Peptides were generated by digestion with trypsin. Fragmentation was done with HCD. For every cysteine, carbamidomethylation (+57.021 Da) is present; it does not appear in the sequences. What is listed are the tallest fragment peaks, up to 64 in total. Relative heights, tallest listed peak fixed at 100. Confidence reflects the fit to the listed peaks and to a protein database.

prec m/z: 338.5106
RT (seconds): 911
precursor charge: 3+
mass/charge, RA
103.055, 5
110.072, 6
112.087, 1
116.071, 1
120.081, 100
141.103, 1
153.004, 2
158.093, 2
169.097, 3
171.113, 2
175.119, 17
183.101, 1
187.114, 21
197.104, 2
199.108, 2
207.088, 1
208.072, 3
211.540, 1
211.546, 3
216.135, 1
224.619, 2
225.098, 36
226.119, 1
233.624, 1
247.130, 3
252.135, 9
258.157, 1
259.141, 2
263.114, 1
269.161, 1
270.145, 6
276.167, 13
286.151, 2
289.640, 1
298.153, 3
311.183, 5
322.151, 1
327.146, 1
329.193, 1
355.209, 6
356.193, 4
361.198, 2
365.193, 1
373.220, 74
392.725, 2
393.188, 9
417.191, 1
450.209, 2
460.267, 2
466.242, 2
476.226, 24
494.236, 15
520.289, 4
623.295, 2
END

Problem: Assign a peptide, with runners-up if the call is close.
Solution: SHPATFPTR (prob. 99%)

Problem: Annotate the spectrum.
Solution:
120.081  F immonium
373.220  y_3
225.098  b_2
476.226  b_5-H2O
187.114  y_3^2
175.119  y_1
494.236  b_5
276.167  y_2
252.135  y_4-NH3^2
393.188  b_4
355.209  y_3-H2O
110.072  H immonium
270.145  int PAT
356.193  y_3-NH3
520.289  y_4
169.097  int PA
623.295  b_6-H2O
259.141  y_2-NH3
199.108  int PT
197.104  a_2
466.242  a_5
158.093  y_1-NH3
171.113  int PT-CO
322.151  b_3
141.103  int PA-CO
207.088  b_2-H2O
112.087  R-NH3 immonium
258.157  y_2-H2O
365.193  a_4

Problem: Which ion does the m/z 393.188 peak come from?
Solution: The peak at m/z 393.188 is assigned to b_4, which represents the first 4 residues (SHPA), charge 1+.

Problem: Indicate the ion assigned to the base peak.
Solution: Assignment for m/z 120.081: F immonium, i.e. the immonium ion of phenylalanine.